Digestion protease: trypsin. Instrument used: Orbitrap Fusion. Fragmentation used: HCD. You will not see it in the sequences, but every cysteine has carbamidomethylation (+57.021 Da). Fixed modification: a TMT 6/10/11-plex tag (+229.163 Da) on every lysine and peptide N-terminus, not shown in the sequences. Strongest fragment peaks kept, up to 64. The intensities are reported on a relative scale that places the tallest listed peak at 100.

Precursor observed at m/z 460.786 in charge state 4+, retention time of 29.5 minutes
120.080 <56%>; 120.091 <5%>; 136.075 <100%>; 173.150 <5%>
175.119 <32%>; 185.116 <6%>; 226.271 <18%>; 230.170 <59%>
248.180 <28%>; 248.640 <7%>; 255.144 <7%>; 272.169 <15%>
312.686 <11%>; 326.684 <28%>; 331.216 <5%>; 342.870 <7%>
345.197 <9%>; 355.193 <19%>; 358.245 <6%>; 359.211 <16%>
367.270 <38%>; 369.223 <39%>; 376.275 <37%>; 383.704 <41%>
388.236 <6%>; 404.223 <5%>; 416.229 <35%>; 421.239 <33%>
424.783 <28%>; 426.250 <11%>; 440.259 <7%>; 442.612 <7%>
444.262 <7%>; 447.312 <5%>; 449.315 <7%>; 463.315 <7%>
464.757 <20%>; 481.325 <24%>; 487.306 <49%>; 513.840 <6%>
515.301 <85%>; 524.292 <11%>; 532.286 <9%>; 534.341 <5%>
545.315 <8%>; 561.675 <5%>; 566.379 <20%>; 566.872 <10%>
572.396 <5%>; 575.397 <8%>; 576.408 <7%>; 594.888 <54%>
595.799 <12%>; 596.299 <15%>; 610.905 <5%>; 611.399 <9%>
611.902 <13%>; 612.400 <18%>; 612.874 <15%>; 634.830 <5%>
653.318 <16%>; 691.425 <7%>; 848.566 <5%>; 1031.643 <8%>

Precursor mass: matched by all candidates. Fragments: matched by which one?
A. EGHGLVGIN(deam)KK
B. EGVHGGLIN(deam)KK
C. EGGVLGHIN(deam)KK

B
How many b and y ions match? 7 for A, 14 for B and 7 for C.

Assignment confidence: very high, 99%
Ion assignments:
230.170: cleaved tag
326.684: b4++
331.216: a1+
355.193: b5++
359.211: b1+
367.270: y2++
376.275: y1+
383.704: b6++
388.236: a2+
416.229: b2+
424.783: y3++
442.612: y8+++
481.325: y4++
487.306: a3+
515.301: b3+
566.379: y6++
594.888: y7++
848.566: y3+